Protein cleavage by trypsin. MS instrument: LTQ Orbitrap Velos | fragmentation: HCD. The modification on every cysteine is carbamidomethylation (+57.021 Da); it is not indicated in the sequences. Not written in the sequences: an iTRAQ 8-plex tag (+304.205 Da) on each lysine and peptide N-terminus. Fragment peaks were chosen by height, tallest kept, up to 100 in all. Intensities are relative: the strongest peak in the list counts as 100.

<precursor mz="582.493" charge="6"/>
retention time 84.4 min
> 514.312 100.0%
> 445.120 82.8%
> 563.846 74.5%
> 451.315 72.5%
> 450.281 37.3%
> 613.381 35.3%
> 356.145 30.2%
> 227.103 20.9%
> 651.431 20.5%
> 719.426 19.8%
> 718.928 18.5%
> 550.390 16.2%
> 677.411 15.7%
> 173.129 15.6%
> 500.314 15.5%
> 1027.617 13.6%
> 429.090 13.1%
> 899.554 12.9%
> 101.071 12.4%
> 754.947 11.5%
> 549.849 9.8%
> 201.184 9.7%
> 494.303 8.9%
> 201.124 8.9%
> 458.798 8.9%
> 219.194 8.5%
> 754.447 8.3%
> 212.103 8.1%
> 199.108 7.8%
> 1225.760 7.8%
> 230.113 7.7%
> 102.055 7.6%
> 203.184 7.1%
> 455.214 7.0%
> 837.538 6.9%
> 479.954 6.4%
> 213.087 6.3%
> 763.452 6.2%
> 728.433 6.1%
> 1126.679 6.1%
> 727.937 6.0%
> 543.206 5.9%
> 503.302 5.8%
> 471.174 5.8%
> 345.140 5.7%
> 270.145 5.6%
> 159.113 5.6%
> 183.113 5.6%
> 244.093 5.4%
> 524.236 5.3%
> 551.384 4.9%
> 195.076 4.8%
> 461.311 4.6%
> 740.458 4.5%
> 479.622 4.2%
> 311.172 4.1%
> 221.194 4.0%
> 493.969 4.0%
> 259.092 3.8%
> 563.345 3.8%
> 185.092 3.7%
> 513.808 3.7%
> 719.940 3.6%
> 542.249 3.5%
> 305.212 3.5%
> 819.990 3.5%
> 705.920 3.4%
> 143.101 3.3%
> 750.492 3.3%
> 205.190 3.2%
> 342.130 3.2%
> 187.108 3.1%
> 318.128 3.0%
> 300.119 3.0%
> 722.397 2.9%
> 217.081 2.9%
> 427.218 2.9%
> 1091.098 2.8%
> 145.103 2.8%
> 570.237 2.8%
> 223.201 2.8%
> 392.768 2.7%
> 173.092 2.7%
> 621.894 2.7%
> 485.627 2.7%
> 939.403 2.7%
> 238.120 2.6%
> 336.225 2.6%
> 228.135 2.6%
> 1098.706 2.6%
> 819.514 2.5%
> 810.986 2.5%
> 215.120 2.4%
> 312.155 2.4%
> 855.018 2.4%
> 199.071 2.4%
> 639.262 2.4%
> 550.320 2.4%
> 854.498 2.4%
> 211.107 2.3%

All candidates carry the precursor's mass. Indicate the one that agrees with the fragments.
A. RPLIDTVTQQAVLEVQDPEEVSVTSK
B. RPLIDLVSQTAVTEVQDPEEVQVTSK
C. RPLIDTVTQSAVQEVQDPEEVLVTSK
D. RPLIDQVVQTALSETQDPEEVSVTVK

Answer D: RPLIDQVVQTALSETQDPEEVSVTVK. b and y ion matches: 6 for A, 6 for B, 6 for C and 20 for D.

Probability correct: 99%
Marked peaks: imm(Q) at 101.071, imm(E) at 102.055, internal VS-CO at 159.113, internal TA at 173.092, internal LS-CO at 173.129, internal LS-H2O at 183.113, internal DP-CO at 185.092, internal VS at 187.108, internal SE-H2O at 199.071, internal PE-CO at 199.108, internal LS at 201.124, internal QT-H2O at 212.103, internal DP at 213.087, internal SE at 217.081, internal PE at 227.103, internal QV at 228.135, internal QT at 230.113, internal DQ at 244.093, internal EE at 259.092, internal SET-H2O at 300.119, whole tag at 305.212, internal SET at 318.128, b3++ at 336.225, internal DPE at 342.130, internal TQD at 345.140, internal PEE at 356.145, b4++ at 392.768, b5++ at 450.281, y1 at 451.315, internal PEEV at 455.214, b1 at 461.311, internal DPEE at 471.174, b6++ at 514.312, internal PEEVS at 542.249, y2 at 550.390, y2 M+1 at 551.384, b7++ at 563.846, b8++ at 613.381, y3 at 651.431, b9++ at 677.411, b10-H2O++ at 718.928, b10-NH3++ at 719.426, b10-NH3++ M+1 at 719.940, b10++ at 727.937, b10++ M+1 at 728.433, y4 at 750.492, b11-H2O++ at 754.447, b11-NH3++ at 754.947, b11++ at 763.452, b12-H2O++ at 810.986, y5-H2O at 819.514, b12++ at 819.990, y5 at 837.538, b13-H2O++ at 854.498, b5 at 899.554, b6 at 1027.617, b17-H2O++ at 1091.098, b7 at 1126.679, b8 at 1225.760